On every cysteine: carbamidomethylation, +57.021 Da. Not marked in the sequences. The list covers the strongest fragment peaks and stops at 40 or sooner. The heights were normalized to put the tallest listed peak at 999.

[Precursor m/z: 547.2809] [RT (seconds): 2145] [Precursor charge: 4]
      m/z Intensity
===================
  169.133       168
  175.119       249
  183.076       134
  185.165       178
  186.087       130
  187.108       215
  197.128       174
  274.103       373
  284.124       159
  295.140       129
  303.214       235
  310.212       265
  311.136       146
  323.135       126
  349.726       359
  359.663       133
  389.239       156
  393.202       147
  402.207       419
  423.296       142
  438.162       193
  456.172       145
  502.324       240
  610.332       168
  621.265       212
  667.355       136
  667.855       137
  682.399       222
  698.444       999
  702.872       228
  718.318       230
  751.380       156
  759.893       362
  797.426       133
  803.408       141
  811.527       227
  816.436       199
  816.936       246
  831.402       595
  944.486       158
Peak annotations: 175.12 [y1], 183.08 [b2], 274.10 [internal-TGD], 284.12 [b3], 303.21 [y2], 323.14 [b4-H2O], 438.16 [b5-H2O], 456.17 [b5], 610.33 [y9^2], 667.36 [y10^2], 667.86 [y10^2 iso1], 682.40 [y5], 702.87 [y11^2], 751.38 [y12-NH3^2], 759.89 [y12^2], 797.43 [y6], 816.44 [y13^2], 816.94 [y13^2 iso1]
Possible sequences:
1. (pyro)-QATGDVLNANFFKDHLEKR (confidence 99%)
Formula: C97H148N28O30; Calculated mass: 2185.0916 Da; Matched intensity: 39%; Backbone bonds with an ion: 12 of 18; Protein: Metal-dependent carboxypeptidase (VSAL_I1800, B6ENJ5); Protein's organism: Aliivibrio salmonicida; Stretches of unproven order: Q1-A2, G4-D5, F11-K13, H15-E17

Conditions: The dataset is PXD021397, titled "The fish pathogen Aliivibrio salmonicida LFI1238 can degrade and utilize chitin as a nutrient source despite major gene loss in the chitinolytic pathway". The sample analysed here came from Aliivibrio salmonicida LFI1238. Experimental condition: strain: LFI1238; medium: minimal medium with 1% beta-chitin as sole carbon source; time: mid-exponential phase. Peptides were produced with trypsin as the protease. Acquisition details: instrument Q Exactive, fragmentation HCD.